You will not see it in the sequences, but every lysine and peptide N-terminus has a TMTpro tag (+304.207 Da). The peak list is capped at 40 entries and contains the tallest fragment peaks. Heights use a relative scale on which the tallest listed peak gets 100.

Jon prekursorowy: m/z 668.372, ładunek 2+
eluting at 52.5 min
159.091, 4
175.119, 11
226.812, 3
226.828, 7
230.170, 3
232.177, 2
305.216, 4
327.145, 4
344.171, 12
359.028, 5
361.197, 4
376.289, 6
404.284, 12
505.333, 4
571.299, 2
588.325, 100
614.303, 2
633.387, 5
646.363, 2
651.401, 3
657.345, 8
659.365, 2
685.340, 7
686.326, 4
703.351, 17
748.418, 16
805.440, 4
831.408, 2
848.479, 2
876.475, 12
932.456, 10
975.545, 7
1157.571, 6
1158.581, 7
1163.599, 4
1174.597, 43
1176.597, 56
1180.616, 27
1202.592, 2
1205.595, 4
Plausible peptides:
  VTQN(deam)GAVWR	99%
PTMs: deamidation on N4
Calculated monoisotopic mass: 1334.7267 Da
Matched intensity: 55%
Neutral mass: 1334.729 Da
Peak identities: y5 (588.325), y6 (703.351), b4 (748.418), b1 (404.284), b6 (876.475), y2-17 (344.171), y1 (175.119), y8 (932.456), b7 (975.545), a1 (376.289), b3 (633.387), b2 (505.333), immonium W (159.091), y2 (361.197), y6-17 (686.326), b5 (805.440), tag ion (305.216), y7 (831.408), y5-17 (571.299), a6 (848.479), prec-18^2+ (659.365)

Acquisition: The proteins underwent trypsin digestion. Instrument for these spectra: Orbitrap Fusion Lumos.